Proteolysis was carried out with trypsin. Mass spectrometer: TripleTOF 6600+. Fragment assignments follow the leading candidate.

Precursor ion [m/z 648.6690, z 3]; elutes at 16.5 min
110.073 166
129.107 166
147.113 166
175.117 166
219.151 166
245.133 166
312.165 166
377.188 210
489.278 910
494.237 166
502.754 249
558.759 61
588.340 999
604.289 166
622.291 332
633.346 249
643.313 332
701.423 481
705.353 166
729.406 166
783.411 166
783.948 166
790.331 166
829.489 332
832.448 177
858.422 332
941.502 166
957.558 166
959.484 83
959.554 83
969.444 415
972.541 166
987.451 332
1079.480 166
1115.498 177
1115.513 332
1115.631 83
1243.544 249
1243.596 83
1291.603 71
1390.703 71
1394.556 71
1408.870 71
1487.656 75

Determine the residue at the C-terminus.
Arginine, written R.

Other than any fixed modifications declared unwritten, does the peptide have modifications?
No, there is none to report.

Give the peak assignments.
{"y1": 175.12, "y4": 489.28, "y5": 588.34, "y6": 701.42, "y7": 829.49, "y8": 957.56, "b6": 643.31, "b8": 858.42, "b9": 987.45, "b9 2+": 494.24, "b10": 1115.51, "b11 2+": 622.29, "b9-H2O": 969.44, "imm. H": 110.07}

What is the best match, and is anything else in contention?
ASIAHYNTEQQLVLNSR
Assignment confidence: 99%

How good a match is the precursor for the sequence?
The calculated m/z equals 648.6693; accordingly, the error equals -0.5 ppm.

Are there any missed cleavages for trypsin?
Missed sites: 0.